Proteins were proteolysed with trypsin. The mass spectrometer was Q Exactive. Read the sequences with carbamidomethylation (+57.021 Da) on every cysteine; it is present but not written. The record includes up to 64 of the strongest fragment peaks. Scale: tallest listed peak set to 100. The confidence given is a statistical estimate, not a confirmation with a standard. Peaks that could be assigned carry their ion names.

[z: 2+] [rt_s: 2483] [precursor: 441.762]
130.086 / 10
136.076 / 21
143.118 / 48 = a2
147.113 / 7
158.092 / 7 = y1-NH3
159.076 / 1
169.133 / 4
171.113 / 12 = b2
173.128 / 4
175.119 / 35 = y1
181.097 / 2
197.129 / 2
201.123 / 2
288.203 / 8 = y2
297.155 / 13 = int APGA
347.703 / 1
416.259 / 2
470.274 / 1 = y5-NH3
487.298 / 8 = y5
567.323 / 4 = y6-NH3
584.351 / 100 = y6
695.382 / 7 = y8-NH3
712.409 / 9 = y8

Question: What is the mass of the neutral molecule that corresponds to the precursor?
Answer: Neutral mass = 2 × (m/z − 1.00728) = 881.509 Da.

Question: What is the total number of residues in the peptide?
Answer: Residue count: 10.

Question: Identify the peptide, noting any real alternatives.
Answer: LGGAPGAALR
Reliability: near certain, 99%

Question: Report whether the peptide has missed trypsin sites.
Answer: There are none.